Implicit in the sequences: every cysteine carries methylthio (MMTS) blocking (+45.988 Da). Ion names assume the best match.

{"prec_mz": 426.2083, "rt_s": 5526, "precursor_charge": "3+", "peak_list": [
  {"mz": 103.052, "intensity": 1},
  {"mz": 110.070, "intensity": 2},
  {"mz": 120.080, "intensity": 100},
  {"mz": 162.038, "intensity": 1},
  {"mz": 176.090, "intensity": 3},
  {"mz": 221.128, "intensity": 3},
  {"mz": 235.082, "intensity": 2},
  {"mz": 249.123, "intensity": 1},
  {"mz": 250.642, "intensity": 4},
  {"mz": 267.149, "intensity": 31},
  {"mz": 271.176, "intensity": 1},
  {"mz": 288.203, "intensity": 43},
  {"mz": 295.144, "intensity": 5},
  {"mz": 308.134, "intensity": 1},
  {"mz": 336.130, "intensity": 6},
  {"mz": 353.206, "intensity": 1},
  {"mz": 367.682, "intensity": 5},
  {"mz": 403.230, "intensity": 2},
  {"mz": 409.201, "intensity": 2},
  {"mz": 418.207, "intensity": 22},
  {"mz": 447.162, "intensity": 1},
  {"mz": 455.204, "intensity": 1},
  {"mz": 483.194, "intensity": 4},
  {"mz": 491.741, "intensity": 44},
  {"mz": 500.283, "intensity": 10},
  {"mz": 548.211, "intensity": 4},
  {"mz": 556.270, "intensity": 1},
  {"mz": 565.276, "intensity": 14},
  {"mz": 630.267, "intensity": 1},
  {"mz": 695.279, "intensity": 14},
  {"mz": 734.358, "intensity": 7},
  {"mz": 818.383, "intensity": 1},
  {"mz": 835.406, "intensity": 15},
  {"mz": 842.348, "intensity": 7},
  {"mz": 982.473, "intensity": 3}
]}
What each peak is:
y2	288.203
y3	403.230
y4	500.283
y4 2+	250.642
y6	734.358
y6 2+	367.682
y7	835.406
y7 2+	418.207
y8	982.473
y8 2+	491.741
y9 2+	565.276
b2	295.144
y2-NH3	271.176
y7-NH3	818.383
y7-H2O 2+	409.201
y9-H2O 2+	556.270
a2	267.149
internal-FT-CO	221.128
internal-N(-nh3)H	235.082
internal-FT	249.123
internal-TN(-nh3)H	336.130
internal-N(-nh3)HPD	447.162
imm. H	110.070
imm. F	120.080
Leading candidate: FFFTN(-nh3)HPDLR (more likely than not)
Precursor neutral mass: 1275.603 Da

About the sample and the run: Organism: Heligmosomoides polygyrus bakeri. Sample conditions: material: excretory-secretory products; time: L4 stage (6 days post infection). Proteolysis was carried out with trypsin. What were the spectra measured on? LTQ Orbitrap Elite.